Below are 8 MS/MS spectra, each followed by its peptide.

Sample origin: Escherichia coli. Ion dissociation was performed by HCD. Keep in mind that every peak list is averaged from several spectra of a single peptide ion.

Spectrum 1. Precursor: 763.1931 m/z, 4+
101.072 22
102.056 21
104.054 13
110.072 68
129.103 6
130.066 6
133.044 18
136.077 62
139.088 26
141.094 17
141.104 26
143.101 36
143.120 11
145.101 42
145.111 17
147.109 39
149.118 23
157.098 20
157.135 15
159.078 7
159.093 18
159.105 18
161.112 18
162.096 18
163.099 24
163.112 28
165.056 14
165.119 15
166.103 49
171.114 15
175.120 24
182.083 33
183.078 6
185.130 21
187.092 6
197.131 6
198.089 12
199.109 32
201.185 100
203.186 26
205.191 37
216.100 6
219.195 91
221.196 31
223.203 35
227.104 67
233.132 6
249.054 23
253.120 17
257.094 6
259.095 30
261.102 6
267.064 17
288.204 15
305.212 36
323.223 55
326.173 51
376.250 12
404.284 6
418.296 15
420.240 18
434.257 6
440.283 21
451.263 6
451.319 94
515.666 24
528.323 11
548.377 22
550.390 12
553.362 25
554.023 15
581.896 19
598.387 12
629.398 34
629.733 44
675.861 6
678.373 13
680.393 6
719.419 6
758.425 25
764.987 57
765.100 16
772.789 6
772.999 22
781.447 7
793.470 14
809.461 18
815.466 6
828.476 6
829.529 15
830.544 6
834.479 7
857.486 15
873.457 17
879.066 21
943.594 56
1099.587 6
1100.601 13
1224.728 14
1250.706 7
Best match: [iTRAQ8plex]-RGVLK[iTRAQ8plex]PGVELVEPTSGNTGIALAY
Confidence in the match: 90%
Runners-up: none
Elemental formula: C123[13C]14H229N35[15N]2O40 | Monoisotopic mass: 3048.7433 Da | Bonds covered: 8 of 23 | Residues whose order the peaks leave open: R1-K5, P6-E9, P13-G19, I20-L22
Peak labels:
182.083 → y1
253.120 → y2
581.896 → b5++
772.999 → b9++
515.666 → b9+++
829.529 → b10++
553.362 → b10+++
879.066 → b11++
943.594 → b12++
629.398 → b12+++
1250.706 → b19++
102.056 → E immonium
136.077 → Y immonium
305.212 → cleaved tag
629.733 → b12+++ isotope

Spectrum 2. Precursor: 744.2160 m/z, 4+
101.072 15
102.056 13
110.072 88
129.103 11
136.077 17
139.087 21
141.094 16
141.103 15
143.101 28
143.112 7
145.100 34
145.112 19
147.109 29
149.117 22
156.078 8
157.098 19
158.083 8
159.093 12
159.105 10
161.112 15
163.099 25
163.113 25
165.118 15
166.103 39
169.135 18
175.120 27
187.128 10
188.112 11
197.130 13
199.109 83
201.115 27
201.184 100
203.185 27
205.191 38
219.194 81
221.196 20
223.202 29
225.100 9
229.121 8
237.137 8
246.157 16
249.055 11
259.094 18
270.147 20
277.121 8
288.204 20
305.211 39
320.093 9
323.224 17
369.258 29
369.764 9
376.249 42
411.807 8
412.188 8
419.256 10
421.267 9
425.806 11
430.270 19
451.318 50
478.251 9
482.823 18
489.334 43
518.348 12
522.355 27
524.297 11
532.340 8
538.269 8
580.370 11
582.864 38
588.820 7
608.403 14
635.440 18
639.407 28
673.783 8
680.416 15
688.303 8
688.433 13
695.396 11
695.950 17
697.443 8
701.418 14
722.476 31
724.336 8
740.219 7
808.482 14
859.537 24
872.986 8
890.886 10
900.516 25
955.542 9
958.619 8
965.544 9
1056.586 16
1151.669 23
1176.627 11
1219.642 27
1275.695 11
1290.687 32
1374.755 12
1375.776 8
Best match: [iTRAQ8plex]-K[iTRAQ8plex]LNAEIIK[iTRAQ8plex]PVFLDEK[iTRAQ8plex]
Confidence in the match: 90%
Runners-up: none
Elemental formula: C110[13C]28H233N31[15N]4O35 | Monoisotopic mass: 2972.8349 Da | Bonds covered: 13 of 14 | Residues whose order the peaks leave open: P9-V10
Peak labels:
451.318 → y1
580.370 → y2
695.396 → y3
808.482 → y4
955.542 → y5
1151.669 → y7
369.258 → b1++
425.806 → b2++
482.823 → b3++
518.348 → b4++
582.864 → b5++
639.407 → b6++
695.950 → b7++
608.403 → b8+++
673.783 → b10+++
102.056 → E immonium
305.211 → cleaved tag
369.764 → b1++ isotope

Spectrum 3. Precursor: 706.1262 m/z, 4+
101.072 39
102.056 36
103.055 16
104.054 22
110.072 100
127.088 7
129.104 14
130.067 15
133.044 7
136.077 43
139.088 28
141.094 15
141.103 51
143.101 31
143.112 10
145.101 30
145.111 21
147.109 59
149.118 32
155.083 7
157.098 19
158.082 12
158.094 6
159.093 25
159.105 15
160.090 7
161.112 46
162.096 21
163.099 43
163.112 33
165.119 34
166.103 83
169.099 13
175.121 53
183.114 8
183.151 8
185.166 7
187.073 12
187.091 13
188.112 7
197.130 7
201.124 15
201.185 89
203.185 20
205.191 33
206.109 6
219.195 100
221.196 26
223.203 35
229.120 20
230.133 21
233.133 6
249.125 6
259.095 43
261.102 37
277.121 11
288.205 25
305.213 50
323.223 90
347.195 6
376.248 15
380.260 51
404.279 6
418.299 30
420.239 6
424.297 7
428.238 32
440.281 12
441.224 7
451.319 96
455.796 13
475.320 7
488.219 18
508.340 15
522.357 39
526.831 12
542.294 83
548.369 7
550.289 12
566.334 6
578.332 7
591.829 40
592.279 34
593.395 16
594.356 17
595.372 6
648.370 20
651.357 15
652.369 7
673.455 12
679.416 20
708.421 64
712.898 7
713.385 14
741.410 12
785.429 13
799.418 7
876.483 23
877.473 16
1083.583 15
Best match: [iTRAQ8plex]-LGEHNIDVLEGN[Deamidated]EQFIN[Deamidated]AAK[iTRAQ8plex]
Confidence in the match: 99%
Runners-up: none
Elemental formula: C110[13C]14H197N31[15N]2O41 | Monoisotopic mass: 2820.4755 Da | Bonds covered: 11 of 19 | Residues whose order the peaks leave open: E3-N5, I6-D7, G11-I16
Peak labels:
451.319 → y1
522.357 → y2
593.395 → y3
708.421 → y4
418.299 → b1
475.320 → b2
428.238 → b5++
1083.583 → b7
542.294 → b7++
591.829 → b8++
648.370 → b9++
712.898 → b10++
101.072 → Q immonium
102.056 → E immonium
110.072 → H immonium
305.213 → cleaved tag

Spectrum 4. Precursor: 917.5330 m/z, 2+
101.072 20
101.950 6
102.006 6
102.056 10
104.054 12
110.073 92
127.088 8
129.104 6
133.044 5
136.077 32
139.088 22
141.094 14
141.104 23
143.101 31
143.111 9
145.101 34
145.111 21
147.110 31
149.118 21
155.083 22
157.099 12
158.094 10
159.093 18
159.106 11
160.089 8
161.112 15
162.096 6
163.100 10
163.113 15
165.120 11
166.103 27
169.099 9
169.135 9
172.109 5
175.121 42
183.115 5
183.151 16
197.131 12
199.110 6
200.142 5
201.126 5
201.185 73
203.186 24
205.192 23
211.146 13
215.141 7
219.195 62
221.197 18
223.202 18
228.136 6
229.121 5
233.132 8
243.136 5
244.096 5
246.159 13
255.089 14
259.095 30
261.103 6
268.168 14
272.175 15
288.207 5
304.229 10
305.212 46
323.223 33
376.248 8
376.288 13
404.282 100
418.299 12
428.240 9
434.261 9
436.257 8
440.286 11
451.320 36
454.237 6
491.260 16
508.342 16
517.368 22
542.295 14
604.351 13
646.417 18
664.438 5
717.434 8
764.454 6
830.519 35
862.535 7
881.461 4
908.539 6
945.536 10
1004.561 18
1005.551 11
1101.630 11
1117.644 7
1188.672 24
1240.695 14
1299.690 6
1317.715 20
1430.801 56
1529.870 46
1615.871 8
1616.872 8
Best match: [iTRAQ8plex]-VLESGVDILIGTTGR
Confidence in the match: 99%
Runners-up: none
Elemental formula: C73[13C]7H140N21[15N]O26 | Monoisotopic mass: 1833.0514 Da | Bonds covered: 10 of 14 | Residues whose order the peaks leave open: G5-V6, G11-G14
Peak labels:
175.121 → y1
491.260 → y5
604.351 → y6
717.434 → y7
830.519 → y8
945.536 → y9
1101.630 → y11
1188.672 → y12
1317.715 → y13
1430.801 → y14
404.282 → b1
517.368 → b2
646.417 → b3
1004.561 → b7
1117.644 → b8
158.094 → y1-NH3
1299.690 → y13-H2O
376.288 → a1
908.539 → parent-H2O++
102.056 → E immonium
305.212 → cleaved tag
1005.551 → b7 isotope

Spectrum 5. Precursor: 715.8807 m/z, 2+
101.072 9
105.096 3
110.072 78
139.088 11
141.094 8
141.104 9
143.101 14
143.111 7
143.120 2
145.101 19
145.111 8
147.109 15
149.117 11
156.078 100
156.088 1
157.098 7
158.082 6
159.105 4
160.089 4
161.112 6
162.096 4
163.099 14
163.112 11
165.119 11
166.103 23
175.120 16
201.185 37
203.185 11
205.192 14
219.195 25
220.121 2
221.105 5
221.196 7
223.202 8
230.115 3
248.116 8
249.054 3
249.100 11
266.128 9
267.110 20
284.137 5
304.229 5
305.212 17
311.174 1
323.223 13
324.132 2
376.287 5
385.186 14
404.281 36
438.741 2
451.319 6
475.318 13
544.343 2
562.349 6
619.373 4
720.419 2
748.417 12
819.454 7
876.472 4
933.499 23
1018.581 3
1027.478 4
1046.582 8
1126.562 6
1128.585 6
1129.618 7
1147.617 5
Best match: [iTRAQ8plex]-VASGEAGGITQH
Confidence in the match: 99%
Runners-up: none
Elemental formula: C53[13C]7H99N18[15N]O21 | Monoisotopic mass: 1429.7468 Da | Bonds covered: 11 of 11 | Residues whose order the peaks leave open: none
Peak labels:
156.078 → y1
284.137 → y2
385.186 → y3
1027.478 → y11
404.281 → b1
475.318 → b2
562.349 → b3
619.373 → b4
748.417 → b5
819.454 → b6
876.472 → b7
933.499 → b8
1046.582 → b9
1147.617 → b10
266.128 → y2-H2O
267.110 → y2-NH3
544.343 → b3-H2O
1129.618 → b10-H2O
376.287 → a1
720.419 → a5
1018.581 → a9
230.115 → int TQ
101.072 → Q immonium
110.072 → H immonium
305.212 → cleaved tag

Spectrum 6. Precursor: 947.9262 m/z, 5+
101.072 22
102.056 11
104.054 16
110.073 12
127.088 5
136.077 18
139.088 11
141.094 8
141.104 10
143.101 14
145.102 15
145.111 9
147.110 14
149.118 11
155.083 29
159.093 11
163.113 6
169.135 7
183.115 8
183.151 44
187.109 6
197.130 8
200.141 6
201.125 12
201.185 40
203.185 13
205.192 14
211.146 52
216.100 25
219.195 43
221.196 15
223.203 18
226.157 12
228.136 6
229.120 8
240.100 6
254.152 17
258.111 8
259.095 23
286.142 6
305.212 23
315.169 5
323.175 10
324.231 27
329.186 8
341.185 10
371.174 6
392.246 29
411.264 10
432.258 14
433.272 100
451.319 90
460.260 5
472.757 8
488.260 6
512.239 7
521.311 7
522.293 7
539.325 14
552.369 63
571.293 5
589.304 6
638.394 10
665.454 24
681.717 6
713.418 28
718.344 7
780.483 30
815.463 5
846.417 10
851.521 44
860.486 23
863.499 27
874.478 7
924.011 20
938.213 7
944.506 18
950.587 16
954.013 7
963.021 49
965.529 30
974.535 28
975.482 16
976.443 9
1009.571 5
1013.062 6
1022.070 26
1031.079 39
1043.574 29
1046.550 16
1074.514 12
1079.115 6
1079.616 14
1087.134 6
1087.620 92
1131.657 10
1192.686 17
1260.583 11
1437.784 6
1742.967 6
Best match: [iTRAQ8plex]-QPGEVEVPVIGGHSGVTILPLLSQVPGVSFTEQEVADLTK[iTRAQ8plex]
Confidence in the match: 90%
Runners-up: none
Elemental formula: C199[13C]14H348N52[15N]2O66 | Monoisotopic mass: 4734.5945 Da | Bonds covered: 18 of 39 | Residues whose order the peaks leave open: P2-V5, P8-G15, P20-L21, L22-V25, P26-F30, T31-E34
Peak labels:
451.319 → y1
552.369 → y2
665.454 → y3
780.483 → y4
851.521 → y5
950.587 → y6
1437.784 → y10
963.021 → y15++
433.272 → b1
815.463 → b5
944.506 → b6
1043.574 → b7
874.478 → b15++
924.011 → b16++
974.535 → b17++
1031.079 → b18++
1087.620 → b19++
1192.686 → b21++
954.013 → y15-H2O++
965.529 → b17-H2O++
1022.070 → b18-H2O++
1079.115 → b19-NH3++
127.088 → int PG-CO
155.083 → int PG
169.135 → int VP-CO
183.115 → int VT-H2O
183.151 → int LP-CO
187.109 → int VS
197.130 → int VP
200.141 → int QV-CO
201.125 → int VT
211.146 → int LP
216.100 → int SQ
228.136 → int QV
229.120 → int EV
240.100 → int EQ-H2O
254.152 → int VPG
258.111 → int EQ
286.142 → int GEV
315.169 → int SQV
324.231 → int ILP
329.186 → int LSQ
341.185 → int PGVS
411.264 → int PLLS
488.260 → int PGVSF
512.239 → int PGEVE
539.325 → int PLLSQ
589.304 → int PGVSFT
638.394 → int PLLSQV
101.072 → Q immonium
102.056 → E immonium
110.073 → H immonium
305.212 → cleaved tag
1079.616 → b19-NH3++ isotope

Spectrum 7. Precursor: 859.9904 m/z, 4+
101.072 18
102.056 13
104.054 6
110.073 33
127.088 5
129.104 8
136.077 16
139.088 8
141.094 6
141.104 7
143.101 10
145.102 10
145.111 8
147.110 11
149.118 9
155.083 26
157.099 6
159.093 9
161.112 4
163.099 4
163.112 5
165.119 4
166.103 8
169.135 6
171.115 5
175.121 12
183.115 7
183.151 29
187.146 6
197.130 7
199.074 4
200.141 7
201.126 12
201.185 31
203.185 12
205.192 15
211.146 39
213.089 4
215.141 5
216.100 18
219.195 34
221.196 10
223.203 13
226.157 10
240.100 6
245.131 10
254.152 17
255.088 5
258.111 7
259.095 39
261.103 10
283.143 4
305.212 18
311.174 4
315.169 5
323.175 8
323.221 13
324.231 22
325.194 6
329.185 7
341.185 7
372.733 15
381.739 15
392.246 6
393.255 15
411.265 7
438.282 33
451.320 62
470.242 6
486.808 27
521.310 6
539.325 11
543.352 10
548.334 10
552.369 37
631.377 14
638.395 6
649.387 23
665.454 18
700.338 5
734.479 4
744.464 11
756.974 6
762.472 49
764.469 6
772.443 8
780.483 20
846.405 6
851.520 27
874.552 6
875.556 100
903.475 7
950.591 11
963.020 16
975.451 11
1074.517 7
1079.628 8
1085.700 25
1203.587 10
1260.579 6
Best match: [iTRAQ8plex]-SGVTILPLLSQVPGVSFTEQEVADLTK[iTRAQ8plex]
Confidence in the match: 99%
Runners-up: none
Elemental formula: C141[13C]14H258N36[15N]2O48 | Monoisotopic mass: 3435.9326 Da | Bonds covered: 14 of 26 | Residues whose order the peaks leave open: G2-V3, P7-L8, L9-V12, P13-Q20
Peak labels:
451.320 → y1
552.369 → y2
665.454 → y3
780.483 → y4
851.520 → y5
950.591 → y6
1079.628 → y7
963.020 → y15++
392.246 → b1
548.334 → b3
649.387 → b4
762.472 → b5
875.556 → b6
1085.700 → b8
381.739 → y4-H2O++
631.377 → b4-H2O
744.464 → b5-H2O
734.479 → a5
254.152 → int VPG
311.174 → int LSQ-H2O
315.169 → int SQV
324.231 → int ILP
325.194 → int QVP
329.185 → int LSQ
341.185 → int PGVS
411.265 → int PLLS
539.325 → int PLLSQ
638.395 → int PLLSQV
101.072 → Q immonium
102.056 → E immonium
305.212 → cleaved tag

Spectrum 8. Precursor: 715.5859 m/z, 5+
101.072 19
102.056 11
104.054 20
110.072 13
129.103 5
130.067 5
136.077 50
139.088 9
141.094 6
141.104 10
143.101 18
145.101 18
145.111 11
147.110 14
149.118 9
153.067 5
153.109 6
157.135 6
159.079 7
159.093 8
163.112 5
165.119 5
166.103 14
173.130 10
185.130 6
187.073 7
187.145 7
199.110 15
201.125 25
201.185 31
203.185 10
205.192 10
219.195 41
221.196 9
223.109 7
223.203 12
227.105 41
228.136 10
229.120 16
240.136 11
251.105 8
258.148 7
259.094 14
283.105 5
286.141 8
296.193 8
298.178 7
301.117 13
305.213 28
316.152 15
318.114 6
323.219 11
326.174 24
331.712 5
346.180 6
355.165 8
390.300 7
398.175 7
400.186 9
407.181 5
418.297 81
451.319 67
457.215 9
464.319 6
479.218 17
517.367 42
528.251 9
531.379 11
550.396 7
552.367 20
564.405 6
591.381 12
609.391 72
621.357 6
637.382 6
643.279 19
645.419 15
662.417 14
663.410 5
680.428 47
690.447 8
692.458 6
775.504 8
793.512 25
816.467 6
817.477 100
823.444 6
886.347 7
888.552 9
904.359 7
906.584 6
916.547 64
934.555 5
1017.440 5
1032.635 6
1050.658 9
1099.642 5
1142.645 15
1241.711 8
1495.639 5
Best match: [iTRAQ8plex]-IVQGDVPEVMADC[Carbamidomethyl]TIYSLDIGSLLAGTK[iTRAQ8plex]
Confidence in the match: 99%
Runners-up: none
Elemental formula: C143[13C]14H261N37[15N]2O50S2 | Monoisotopic mass: 3572.8931 Da | Bonds covered: 13 of 27 | Residues whose order the peaks leave open: G4-D5, P7-E8, M10-I20, G21-L23
Peak labels:
451.319 → y1
552.367 → y2
609.391 → y3
680.428 → y4
793.512 → y5
1050.658 → y8
418.297 → b1
517.367 → b2
645.419 → b3
817.477 → b5
916.547 → b6
1142.645 → b8
1241.711 → b9
591.381 → y3-H2O
296.193 → y3-H2O++
662.417 → y4-H2O
331.712 → y4-H2O++
775.504 → y5-H2O
1032.635 → y8-H2O
390.300 → a1
888.552 → a6
157.135 → int LA-CO
159.079 → int GT
173.130 → int SL-CO
185.130 → int LA
187.073 → int AD
199.110 → int PE-CO
201.125 → int SL
223.109 → int YS-CO
227.105 → int PE
228.136 → int VQ
229.120 → int EV
240.136 → int IGS-H2O
251.105 → int YS
258.148 → int IGS
286.141 → int DIG
301.117 → int QGD
316.152 → int SLD
318.114 → int MAD
326.174 → int VPE
400.186 → int VQGD
457.215 → int PEVM
479.218 → int YSLD
528.251 → int PEVMA
643.279 → int PEVMAD
101.072 → Q immonium
102.056 → E immonium
104.054 → M immonium
136.077 → Y immonium
305.213 → cleaved tag
663.410 → y4-H2O isotope